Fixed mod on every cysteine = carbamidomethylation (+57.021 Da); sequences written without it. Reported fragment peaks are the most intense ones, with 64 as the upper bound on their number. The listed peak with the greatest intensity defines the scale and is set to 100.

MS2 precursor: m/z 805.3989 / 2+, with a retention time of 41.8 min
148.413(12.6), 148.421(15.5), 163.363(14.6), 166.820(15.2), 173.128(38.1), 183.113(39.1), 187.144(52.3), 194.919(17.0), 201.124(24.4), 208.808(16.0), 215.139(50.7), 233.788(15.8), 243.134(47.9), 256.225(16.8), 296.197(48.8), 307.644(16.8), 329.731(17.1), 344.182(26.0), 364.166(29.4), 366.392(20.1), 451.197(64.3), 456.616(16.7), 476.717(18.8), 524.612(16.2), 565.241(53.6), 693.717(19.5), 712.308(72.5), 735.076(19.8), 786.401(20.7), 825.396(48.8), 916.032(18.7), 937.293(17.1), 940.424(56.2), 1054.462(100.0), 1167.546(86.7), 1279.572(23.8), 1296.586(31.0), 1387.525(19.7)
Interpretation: VTLELNDLFNSGCK, secure
Mods: only the fixed ones; Theoretical neutral mass: 1608.7818 Da; Error: +0.9 ppm; Share of listed intensity explained: 72%; Protein match: Two component regulator three Y domain protein (Fjoh_0602, A5FMD2); Organism: Flavobacterium johnsoniae
Marked peaks:
173.128: a2
183.113: b2-H2O
187.144: internal-TL-CO
201.124: b2
215.139: internal-TL
243.134: internal-LE
296.197: b3-H2O
344.182: internal-TLE
364.166: y3
451.197: y4
565.241: y5
712.308: y6
825.396: y7
940.424: y8
1054.462: y9
1167.546: y10
1279.572: y11-NH3
1296.586: y11

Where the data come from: The sample was taken from Flavobacterium johnsoniae UW101. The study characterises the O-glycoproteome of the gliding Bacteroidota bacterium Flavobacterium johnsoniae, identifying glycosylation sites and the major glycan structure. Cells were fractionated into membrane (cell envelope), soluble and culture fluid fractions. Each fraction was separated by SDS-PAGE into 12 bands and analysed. Sample conditions: strain: UW101; extract: SDS-PAGE gel bands, trypsin digest. Protein cleavage by trypsin. Instrument: Orbitrap Fusion Lumos.